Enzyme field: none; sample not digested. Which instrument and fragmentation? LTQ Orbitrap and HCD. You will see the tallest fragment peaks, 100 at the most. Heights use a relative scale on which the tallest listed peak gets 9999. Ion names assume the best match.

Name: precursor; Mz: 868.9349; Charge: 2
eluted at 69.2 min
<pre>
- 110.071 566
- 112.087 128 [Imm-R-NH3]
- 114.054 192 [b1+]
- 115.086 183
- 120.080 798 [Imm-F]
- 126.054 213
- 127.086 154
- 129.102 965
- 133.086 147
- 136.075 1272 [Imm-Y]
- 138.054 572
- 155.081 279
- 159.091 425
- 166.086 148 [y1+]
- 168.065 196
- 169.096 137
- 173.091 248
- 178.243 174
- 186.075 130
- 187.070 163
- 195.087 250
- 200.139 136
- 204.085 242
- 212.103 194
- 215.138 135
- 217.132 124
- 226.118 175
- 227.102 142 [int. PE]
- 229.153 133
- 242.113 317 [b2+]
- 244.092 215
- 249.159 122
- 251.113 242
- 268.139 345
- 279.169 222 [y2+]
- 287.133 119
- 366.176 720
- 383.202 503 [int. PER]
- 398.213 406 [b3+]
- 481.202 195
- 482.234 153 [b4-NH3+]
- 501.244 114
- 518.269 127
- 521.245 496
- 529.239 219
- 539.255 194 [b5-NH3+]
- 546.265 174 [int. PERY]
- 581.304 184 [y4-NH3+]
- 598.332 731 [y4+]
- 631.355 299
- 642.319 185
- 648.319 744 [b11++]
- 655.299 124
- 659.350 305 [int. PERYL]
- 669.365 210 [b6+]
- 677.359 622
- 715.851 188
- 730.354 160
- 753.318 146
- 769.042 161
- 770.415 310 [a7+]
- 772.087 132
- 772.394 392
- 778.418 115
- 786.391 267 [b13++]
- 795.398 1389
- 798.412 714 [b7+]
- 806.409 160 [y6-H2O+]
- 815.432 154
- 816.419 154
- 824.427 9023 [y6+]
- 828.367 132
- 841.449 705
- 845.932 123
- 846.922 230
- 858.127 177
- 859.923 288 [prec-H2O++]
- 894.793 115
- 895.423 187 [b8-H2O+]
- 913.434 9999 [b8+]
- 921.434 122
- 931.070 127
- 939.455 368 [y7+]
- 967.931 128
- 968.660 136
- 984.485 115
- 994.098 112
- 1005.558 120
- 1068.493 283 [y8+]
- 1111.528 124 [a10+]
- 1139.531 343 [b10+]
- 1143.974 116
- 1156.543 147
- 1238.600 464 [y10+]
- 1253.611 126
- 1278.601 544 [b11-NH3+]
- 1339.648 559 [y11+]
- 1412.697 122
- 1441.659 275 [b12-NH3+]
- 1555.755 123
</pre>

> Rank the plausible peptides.
1) (+42.01)-AQRTGLEDPERYLF | 99%

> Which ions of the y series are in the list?
y1, y2, y4, y6, y7, y8, y10 and y11.